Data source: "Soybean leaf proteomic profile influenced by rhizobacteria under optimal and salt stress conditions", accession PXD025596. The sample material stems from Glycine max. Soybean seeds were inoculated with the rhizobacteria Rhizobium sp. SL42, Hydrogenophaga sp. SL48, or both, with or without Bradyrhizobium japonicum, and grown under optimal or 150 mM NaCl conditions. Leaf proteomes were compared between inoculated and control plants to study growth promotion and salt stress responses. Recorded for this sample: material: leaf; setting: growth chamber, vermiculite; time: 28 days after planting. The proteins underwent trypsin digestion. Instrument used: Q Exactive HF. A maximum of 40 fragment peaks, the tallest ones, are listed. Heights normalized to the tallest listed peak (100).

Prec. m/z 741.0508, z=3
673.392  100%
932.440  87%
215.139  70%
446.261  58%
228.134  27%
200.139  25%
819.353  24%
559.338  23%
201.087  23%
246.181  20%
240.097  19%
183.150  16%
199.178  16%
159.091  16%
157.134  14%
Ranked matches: {"KAPYEDDLVEQFLNIAEVK": "90%"}
Monoisotopic mass: 2220.1314 Da
Peak identities: 246.181 (y2+) | 446.261 (y4+) | 559.338 (y5+) | 673.392 (y6+) | 200.139 (b2+) | 819.353 (b7+) | 932.440 (b8+) | 201.087 (AE internal) | 228.134 (LN internal)